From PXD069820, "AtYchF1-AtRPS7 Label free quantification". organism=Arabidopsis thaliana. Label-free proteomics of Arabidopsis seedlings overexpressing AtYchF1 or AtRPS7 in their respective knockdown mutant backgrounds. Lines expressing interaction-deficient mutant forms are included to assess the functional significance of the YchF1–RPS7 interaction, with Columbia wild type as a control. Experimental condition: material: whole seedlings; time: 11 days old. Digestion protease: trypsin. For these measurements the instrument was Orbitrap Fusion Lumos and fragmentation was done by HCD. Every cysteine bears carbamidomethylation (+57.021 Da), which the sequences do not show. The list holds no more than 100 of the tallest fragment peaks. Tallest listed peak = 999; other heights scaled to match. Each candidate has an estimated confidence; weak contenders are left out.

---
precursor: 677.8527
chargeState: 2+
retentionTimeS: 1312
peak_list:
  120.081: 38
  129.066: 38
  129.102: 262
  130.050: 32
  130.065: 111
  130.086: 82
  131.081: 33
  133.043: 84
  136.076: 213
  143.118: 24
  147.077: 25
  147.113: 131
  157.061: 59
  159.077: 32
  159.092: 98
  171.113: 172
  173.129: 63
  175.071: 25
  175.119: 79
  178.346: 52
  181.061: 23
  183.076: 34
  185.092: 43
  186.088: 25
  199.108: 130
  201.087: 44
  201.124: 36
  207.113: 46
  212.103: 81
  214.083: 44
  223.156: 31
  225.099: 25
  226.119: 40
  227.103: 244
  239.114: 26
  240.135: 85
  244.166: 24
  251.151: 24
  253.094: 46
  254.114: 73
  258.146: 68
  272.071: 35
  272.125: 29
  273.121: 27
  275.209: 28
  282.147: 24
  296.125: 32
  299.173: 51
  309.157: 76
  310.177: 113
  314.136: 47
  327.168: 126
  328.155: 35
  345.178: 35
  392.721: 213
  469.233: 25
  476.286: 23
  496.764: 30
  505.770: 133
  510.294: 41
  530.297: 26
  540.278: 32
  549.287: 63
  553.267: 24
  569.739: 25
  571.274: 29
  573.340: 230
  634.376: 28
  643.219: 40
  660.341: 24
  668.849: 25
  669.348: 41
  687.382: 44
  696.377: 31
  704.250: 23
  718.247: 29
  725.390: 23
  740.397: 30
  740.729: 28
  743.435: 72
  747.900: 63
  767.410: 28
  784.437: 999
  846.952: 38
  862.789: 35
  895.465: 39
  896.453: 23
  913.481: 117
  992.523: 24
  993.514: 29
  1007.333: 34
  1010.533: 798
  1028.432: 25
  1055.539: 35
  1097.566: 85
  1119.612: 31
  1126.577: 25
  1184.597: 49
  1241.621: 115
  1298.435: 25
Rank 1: IGSSPEPNPSTLR 99%
Modifications: none; Molecular formula: C57H95N17O21; Mass error: +1.5 ppm; Share of listed intensity explained: 62%; Bonds covered: 10 of 12; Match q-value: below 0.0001
Fragment assignments: y7 at 784.437 | y9 at 1010.533 | internal PE at 227.103 | y5 at 573.340 | y7++ at 392.721 | b2 at 171.113 | y9++ at 505.770 | internal PE-CO at 199.108 | b4-H2O at 327.168 | y8 at 913.481 | y12 at 1241.621 | y10 at 1097.566 | b3-H2O at 240.135 | internal PN at 212.103 | y1 at 175.119 | internal PNP at 309.157 | internal SSP-H2O at 254.114 | b3 at 258.146 | y10++ at 549.287 | internal SS-H2O at 157.061 | y11 at 1184.597 | internal SPE at 314.136 | y6 at 687.382 | internal SP at 185.092 | parent-NH3++ at 669.348 | y8-H2O at 895.465 | b4 at 345.178 | internal SPE-H2O at 296.125 | y10-H2O++ at 540.278 | y9-H2O++ at 496.764 | y9-NH3 at 993.514 | internal SSP at 272.125 | b6 at 571.274 | y7-NH3 at 767.410 | internal SS-CO at 147.077 | parent-H2O++ at 668.849 | internal SS at 175.071 | y9-H2O at 992.523 | a2 at 143.118 | b6-H2O at 553.267 | y4 at 476.286 | y8-NH3 at 896.453